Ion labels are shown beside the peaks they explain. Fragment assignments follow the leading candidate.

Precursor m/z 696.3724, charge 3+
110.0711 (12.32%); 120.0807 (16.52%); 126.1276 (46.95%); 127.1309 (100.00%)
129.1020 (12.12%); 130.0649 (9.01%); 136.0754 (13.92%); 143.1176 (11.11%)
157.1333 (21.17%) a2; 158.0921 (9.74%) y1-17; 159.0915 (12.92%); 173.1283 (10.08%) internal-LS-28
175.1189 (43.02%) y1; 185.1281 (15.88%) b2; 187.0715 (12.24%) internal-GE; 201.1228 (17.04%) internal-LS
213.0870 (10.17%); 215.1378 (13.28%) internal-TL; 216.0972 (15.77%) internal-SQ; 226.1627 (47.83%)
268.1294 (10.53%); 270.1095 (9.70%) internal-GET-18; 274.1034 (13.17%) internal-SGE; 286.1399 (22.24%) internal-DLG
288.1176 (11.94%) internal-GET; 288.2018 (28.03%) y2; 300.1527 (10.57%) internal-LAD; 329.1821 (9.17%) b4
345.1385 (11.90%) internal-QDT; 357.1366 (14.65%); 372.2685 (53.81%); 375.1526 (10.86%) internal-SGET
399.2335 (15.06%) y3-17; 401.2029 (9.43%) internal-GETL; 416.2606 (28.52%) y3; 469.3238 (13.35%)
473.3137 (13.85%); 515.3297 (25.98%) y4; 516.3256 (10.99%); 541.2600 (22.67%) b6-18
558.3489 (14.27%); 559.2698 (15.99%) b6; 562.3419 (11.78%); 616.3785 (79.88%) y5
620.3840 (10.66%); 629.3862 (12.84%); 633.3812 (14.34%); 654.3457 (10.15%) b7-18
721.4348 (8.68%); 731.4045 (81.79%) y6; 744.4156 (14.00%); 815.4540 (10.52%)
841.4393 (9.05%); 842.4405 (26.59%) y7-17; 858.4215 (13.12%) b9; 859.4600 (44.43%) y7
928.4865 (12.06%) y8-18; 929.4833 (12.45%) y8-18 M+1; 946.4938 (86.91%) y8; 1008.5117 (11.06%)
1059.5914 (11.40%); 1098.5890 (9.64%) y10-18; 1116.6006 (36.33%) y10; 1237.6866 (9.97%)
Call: IASGETLADLGLSQDTVQLR
ID confidence: 0.99
Precursor error: +2.3 ppm; Matched intensity: 60%; Bonds covered: 13 of 19; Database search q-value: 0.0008; Protein match: Pyruvate carboxylase (KCV87_26065, A0AA45R2K7); Order not shown by the fragments: I1-A2, S3-G4, E5-T6, L7-D9, G11-L12

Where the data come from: The sample under study is from Actinosynnema pretiosum. Protease: trypsin. Measured on Orbitrap Fusion Lumos (HCD).